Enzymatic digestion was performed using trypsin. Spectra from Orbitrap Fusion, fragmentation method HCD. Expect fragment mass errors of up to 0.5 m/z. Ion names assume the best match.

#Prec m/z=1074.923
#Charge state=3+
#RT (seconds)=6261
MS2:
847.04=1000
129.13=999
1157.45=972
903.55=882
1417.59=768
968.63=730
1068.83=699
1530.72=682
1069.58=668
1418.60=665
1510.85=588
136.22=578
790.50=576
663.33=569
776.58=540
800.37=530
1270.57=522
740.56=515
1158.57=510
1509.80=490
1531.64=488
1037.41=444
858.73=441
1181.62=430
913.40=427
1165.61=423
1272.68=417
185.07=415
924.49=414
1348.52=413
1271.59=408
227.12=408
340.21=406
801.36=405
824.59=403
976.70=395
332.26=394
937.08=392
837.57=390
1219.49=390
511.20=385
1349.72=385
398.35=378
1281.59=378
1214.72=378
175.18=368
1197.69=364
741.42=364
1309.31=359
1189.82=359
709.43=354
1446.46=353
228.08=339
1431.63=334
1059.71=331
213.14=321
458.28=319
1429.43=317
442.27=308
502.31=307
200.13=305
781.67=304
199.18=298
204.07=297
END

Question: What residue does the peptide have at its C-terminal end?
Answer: Lysine [K].

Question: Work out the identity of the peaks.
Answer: 204.07 (y_2), 663.33 (y_7), 800.37 (y_8), 913.40 (y_9), 1157.45 (y_11), 1270.57 (y_12), 1417.59 (y_13), 709.43 (y_13++), 1530.72 (y_14), 1037.41 (y_29+++), 398.35 (b_4), 199.18 (b_4++), 511.20 (b_5), 924.49 (b_9), 790.50 (b_15++), 847.04 (b_16++), 903.55 (b_17++), 1446.46 (b_26++), 332.26 (y_4 or y_7++), 1068.83 (p-H2O+++), 1158.57 (y_11 isotope), 1271.59 (y_12 isotope), 1418.60 (y_13 isotope), 1531.64 (y_14 isotope)

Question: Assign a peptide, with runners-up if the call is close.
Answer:
1) LKGVLNDLAKQEGNVILFIDELHTMVGAGK 0.99